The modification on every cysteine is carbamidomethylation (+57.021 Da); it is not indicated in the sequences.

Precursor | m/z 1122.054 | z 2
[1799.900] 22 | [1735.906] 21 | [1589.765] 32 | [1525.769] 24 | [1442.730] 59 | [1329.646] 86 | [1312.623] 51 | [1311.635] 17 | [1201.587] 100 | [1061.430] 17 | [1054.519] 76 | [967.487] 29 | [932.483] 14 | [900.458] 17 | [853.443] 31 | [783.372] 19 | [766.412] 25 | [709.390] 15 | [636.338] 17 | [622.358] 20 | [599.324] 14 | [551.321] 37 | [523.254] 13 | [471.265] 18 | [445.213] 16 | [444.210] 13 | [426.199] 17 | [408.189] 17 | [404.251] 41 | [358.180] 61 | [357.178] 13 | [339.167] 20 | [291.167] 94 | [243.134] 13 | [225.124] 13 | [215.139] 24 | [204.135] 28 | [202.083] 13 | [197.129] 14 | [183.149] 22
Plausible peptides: {"EINSPIM(ox)IQFSNSGSAFISGK": 0.99}
Modified residues: oxidation on M7 | Theoretical neutral mass: 2242.0940 Da | Share of listed intensity explained: 93% | Backbone bonds with an ion: 17 of 20 | Precursor neutral mass: 2242.093 Da
Explained peaks: {"202.083": "int NS", "204.135": "y2", "215.139": "a2", "225.124": "b2-H2O", "243.134": "b2", "291.167": "y3", "339.167": "b3-H2O", "357.178": "b3", "358.180": "int PIM(ox)", "404.251": "y4", "426.199": "b4-H2O", "444.210": "b4", "445.213": "int SPIM(ox)", "471.265": "int PIM(ox)I", "523.254": "b5-H2O", "551.321": "y5", "599.324": "int PIM(ox)IQ", "622.358": "y6", "636.338": "b6-H2O", "709.390": "y7", "766.412": "y8", "783.372": "b7-H2O", "853.443": "y9", "900.458": "y17++", "967.487": "y10", "1054.519": "y11", "1201.587": "y12", "1311.635": "y13-H2O", "1312.623": "y13-NH3", "1329.646": "y13", "1442.730": "y14", "1525.769": "y15-CH4SO", "1589.765": "y15", "1735.906": "y17-CH4SO", "1799.900": "y17"}

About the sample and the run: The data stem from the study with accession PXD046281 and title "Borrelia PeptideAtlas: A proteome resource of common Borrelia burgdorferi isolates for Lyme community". The sample was taken from Borreliella burgdorferi. Conditions of this sample: run type: fraction series; strain: B31-5A4; extract: total proteome, high pH reversed-phase fractionation; fraction: fraction 12.